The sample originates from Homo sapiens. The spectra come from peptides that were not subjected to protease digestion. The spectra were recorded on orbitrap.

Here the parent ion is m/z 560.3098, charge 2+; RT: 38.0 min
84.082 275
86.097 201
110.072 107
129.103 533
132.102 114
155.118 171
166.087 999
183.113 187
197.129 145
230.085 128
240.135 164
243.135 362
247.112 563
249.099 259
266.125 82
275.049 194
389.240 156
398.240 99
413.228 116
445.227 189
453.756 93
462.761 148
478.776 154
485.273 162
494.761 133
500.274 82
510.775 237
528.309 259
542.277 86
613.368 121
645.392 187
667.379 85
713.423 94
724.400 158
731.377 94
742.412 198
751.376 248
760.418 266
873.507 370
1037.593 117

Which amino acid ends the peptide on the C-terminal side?
L/I (leucine or isoleucine).

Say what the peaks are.
132.102 y1 +L
389.240 y3 +KE
645.392 y5 +KQ
760.418 y6 +D
873.507 y7 +L
510.775 y8^2 +M[Oxidation]
247.112 b2 +VM[Oxidation]
731.377 b6
494.761 b8^2 +KE
243.135 y2-H2O
500.274 y4-NH3
742.412 y6-H2O
478.776 y8-CH4SO^2
183.113 b2-CH4SO
667.379 b6-CH4SO
528.309 precursor-CH4SO^2
485.273 internal LDKQ
84.082 immonium K-NH3
86.097 immonium L/I

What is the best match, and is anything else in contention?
{"VM[Oxidation]LDKQKEL": "99%"}

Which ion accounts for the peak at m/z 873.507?
The peak at m/z 873.507 is y7: the last 7 residues (LDKQKEL), charge 1+.

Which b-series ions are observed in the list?
b2, b6 and b8.

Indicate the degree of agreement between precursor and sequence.
By calculation the m/z is 560.3075, which means an error of +4.0 ppm.

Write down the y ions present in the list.
y1, y3, y5, y6, y7 and y8.